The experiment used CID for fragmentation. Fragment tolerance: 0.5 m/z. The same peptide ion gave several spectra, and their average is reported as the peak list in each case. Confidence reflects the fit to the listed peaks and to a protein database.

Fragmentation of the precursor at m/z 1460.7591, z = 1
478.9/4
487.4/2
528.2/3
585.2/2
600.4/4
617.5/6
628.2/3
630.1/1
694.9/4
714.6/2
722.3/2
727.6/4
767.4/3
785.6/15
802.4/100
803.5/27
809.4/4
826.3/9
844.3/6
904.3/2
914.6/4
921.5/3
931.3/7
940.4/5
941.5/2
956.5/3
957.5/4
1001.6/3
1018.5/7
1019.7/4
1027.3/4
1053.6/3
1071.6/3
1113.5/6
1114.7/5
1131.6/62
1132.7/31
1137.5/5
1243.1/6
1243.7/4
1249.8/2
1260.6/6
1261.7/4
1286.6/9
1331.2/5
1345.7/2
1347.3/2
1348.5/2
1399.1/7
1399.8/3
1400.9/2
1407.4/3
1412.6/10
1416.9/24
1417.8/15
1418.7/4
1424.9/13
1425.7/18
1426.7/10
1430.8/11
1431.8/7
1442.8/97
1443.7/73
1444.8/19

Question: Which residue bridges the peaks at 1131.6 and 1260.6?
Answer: The spacing of 129.0 matches glutamate (E), whose residue mass is 129.0.

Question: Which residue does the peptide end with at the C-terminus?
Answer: R, arginine.

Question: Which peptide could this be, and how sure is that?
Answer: ISELSEGQIDTLR
Certainty: 99%

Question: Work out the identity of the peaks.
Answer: y7 802.4, y7 isotope 803.5, b8-H2O 826.3, y9 1018.5, y10 1131.6, y10 isotope 1132.7, y11 1260.6, y11 isotope 1261.7, b12 1286.6, precursor-H2O 1442.8

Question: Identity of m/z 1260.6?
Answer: Ion y11 is the peak at m/z 1260.6: the last 11 residues (ELSEGQIDTLR), charge 1+.

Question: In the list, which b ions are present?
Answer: b12.